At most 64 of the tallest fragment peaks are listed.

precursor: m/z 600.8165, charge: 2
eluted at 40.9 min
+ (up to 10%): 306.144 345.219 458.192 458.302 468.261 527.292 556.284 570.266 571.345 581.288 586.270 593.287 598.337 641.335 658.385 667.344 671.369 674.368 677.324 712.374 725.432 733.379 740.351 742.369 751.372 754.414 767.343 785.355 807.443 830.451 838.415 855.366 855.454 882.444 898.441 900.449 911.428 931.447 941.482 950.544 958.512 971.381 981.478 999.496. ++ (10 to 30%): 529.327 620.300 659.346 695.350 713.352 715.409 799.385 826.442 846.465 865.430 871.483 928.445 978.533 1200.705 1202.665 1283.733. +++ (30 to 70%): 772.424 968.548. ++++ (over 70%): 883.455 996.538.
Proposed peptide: ELQRADLGLW
Conf.: 0.99
PTMs: none; Chemical formula: C54H85N15O16; Calculated mass: 1199.6299 Da; Error: -9.5 ppm; Bonds covered: 8 of 9; From protein: E3 ubiquitin-protein ligase TRIP12 (TRIP12, Q14669); Species: Homo sapiens; Observed mass: 1199.618 Da
Fragment matches: y_6 674.368, y_7 830.451, y_8 958.512, b_4 527.292, b_5 598.337, b_6 713.352, b_7 826.442, b_8 883.455, b_9 996.538, y_8-NH3 941.482, b_5-NH3 581.288, b_6-H2O 695.350, b_8-H2O 865.430, b_9-H2O 978.533, a_9 968.548

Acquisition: Sample organism: Homo sapiens. Conditions of this sample: material: pleural effusion cells; clinical group: epithelioid malignant pleural mesothelioma; extract: HLA class I peptides (W6/32 immunoprecipitation). Digestion: none; peptides measured without protease treatment. Instrument | Bruker Daltonics timsTOF series.